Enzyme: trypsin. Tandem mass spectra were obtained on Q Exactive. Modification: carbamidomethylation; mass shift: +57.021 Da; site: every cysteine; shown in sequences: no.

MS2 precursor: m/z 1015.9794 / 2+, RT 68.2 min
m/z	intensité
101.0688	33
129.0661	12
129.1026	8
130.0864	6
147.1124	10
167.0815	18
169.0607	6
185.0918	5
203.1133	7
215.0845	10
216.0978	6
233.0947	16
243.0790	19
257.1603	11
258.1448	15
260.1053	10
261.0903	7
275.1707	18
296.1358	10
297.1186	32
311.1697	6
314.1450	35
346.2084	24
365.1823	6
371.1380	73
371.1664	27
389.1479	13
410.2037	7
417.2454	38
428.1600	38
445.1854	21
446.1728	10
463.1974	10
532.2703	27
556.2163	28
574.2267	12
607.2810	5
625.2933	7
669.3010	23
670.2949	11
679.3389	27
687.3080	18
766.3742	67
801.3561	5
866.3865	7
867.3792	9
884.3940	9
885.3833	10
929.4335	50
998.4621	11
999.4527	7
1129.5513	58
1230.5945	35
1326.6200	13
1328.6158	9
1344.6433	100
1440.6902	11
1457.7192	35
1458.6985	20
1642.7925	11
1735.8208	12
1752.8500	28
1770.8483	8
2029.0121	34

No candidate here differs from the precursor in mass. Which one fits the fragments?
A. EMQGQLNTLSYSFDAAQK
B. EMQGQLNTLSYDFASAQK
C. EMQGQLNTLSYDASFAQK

Choose A, EMQGQLNTLSYSFDAAQK.

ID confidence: 0.99
Ion assignments:
* 1344.6433 = y12
* 371.1380 = b3-H2O
* 766.3742 = y7
* 1129.5513 = y10
* 929.4335 = y8
* 428.1600 = b4-H2O
* 417.2454 = y4
* 1457.7192 = y13
* 1230.5945 = y11
* 314.1450 = int QGQ
* 556.2163 = b5-H2O
* 1752.8500 = y16-H2O
* 532.2703 = y5
* 679.3389 = y6
* 346.2084 = y3
* 669.3010 = b6-H2O
* 445.1854 = int MQGQ
* 243.0790 = b2-H2O
* 687.3080 = b6
* 275.1707 = y2
* 233.0947 = a2
* 258.1448 = y2-NH3
* 389.1479 = b3
* 1326.6200 = y12-H2O
* 574.2267 = b5
* 998.4621 = b9-NH3
* 257.1603 = y2-H2O
* 1642.7925 = y15
* 1440.6902 = y13-NH3
* 670.2949 = b6-NH3
* 260.1053 = int MQ
* 147.1124 = y1
* 446.1728 = b4
* 885.3833 = b8-NH3
* 884.3940 = b8-H2O
* 1770.8483 = y16
* 129.1026 = y1-H2O
* 999.4527 = y9-NH3
* 261.0903 = b2
* 130.0864 = y1-NH3
* 216.0978 = int NT
* 801.3561 = b7
* 607.2810 = y11-NH3²⁺